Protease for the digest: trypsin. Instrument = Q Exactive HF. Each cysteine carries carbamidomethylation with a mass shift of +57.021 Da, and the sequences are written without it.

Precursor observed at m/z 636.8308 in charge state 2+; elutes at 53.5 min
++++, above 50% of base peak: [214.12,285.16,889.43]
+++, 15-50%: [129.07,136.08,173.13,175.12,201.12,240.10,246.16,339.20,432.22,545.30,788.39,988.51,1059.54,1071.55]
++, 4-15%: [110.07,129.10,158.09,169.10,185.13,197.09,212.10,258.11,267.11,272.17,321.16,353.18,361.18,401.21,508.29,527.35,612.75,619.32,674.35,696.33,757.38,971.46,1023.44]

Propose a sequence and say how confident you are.
#1 VNAVTNELAGER (0.99)

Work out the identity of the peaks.
175.12 [y1]; 361.18 [y3]; 432.22 [y4]; 545.30 [y5]; 674.35 [y6]; 788.39 [y7]; 889.43 [y8]; 988.51 [y9]; 1059.54 [y10]; 214.12 [b2]; 285.16 [b3]; 158.09 [y1-NH3]; 197.09 [b2-NH3]; 129.07 [internal AG]; 173.13 [internal VT-CO]; 185.13 [internal LA]; 201.12 [internal VT]; 240.10 [internal AGE-H2O]; 258.11 [internal AGE]